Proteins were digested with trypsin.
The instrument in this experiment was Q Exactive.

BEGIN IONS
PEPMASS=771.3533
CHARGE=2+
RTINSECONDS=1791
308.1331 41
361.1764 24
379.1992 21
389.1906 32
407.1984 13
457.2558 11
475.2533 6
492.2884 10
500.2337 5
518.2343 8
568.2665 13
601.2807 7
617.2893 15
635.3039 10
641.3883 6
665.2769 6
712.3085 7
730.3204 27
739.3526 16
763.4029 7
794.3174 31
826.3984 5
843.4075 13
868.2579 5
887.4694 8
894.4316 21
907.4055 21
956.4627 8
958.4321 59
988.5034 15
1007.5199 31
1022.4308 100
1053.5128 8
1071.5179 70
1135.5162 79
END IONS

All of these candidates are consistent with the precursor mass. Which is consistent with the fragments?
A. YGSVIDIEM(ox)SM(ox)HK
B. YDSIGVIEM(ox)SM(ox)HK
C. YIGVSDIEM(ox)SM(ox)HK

YGSVIDIEM(ox)SM(ox)HK, choice A. Ion types: b and y; matched: 9 for A, 5 for B and 6 for C.

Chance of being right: 99%
Peak annotations: y4 (518.2343); y5 (665.2769); y6 (794.3174); y7 (907.4055); y8 (1022.4308); y9 (1135.5162); y9 2+ (568.2665); b4 (407.1984); b6 (635.3039); y4-H2O (500.2337); y5-CH4SO (601.2807); y6-CH4SO (730.3204); y7-CH4SO (843.4075); y8-CH4SO (958.4321); y9-CH4SO (1071.5179); b6-H2O (617.2893); a4 (379.1992); precursor-CH4SO 2+ (739.3526)